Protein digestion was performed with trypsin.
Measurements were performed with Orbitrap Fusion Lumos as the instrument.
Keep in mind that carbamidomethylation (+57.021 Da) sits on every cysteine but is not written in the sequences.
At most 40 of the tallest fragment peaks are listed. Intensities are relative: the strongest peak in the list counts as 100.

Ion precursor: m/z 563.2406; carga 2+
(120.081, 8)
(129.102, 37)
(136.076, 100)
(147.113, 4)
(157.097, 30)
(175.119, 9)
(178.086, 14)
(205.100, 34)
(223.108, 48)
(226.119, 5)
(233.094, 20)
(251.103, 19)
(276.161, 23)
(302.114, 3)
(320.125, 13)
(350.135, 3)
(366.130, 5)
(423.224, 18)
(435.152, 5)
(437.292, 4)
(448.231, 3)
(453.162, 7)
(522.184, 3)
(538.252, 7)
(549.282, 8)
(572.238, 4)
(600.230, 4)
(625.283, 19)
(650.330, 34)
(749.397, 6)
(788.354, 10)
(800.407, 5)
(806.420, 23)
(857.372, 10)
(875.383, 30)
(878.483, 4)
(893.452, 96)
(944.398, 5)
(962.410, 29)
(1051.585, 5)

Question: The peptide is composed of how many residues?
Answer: It contains 9 residues.

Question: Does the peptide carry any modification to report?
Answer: No, none.

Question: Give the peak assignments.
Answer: 120.081 = immonium F, 136.076 = immonium Y, 223.108 = a2, 233.094 = b2-H2O, 251.103 = b2, 320.125 = b3-H2O, 350.135 = internal SDF, 366.130 = internal YSD, 423.224 = y3, 453.162 = internal SYSD, 538.252 = y4, 625.283 = y5, 788.354 = y6, 857.372 = y7-H2O, 875.383 = y7, 944.398 = y8-H2O, 962.410 = y8

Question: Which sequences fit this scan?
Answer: YSSYSDFKE (0.99)

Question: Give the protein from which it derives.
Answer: Arginase (g.10894, A0A1B6F130, Cuerna arida), residues 206 to 214.